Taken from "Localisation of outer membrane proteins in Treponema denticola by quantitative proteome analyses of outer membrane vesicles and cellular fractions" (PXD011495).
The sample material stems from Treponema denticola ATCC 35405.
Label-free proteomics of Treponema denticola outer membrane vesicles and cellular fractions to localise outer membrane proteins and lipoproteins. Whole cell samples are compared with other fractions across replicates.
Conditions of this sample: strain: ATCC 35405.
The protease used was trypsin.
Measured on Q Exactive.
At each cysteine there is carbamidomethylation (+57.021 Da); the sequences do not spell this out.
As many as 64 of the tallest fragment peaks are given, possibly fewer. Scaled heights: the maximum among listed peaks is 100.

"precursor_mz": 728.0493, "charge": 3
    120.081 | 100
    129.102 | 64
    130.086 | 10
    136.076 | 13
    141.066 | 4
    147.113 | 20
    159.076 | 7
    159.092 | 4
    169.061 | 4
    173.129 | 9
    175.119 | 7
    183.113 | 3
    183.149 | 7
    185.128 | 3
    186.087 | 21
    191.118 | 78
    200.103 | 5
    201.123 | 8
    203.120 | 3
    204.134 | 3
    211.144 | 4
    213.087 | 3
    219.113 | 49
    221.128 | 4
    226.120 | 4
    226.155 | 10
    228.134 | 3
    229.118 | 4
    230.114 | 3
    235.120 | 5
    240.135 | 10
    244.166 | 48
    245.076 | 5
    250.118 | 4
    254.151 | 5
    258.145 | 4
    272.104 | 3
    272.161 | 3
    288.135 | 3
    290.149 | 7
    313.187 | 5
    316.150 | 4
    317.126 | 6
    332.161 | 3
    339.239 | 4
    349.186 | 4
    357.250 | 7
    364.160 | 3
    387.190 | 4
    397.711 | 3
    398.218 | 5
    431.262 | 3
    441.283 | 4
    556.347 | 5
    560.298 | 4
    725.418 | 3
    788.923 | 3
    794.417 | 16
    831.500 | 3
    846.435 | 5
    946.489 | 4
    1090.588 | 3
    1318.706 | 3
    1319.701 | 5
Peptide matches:
- ANMVTFPLKN[Deamidated]GTIPHEVQGK [0.70]
- anything else [0.30]
Observed mass: 2181.126 Da
Interpreted peaks:
Imm-F	120.081
y1-H2O	129.102
b2	186.087
y1	147.113
y7	794.417
y1-NH3	130.086
b3	317.126
int. GTI-H2O	254.151
y6^2	349.186
y5	560.298
int. N[Deamidated]GTI	387.190
int. PLK	339.239
b2-NH3	169.061
y4	431.262
y2	204.134
int. PHE	364.160
int. GTI	272.161
y7^2	397.711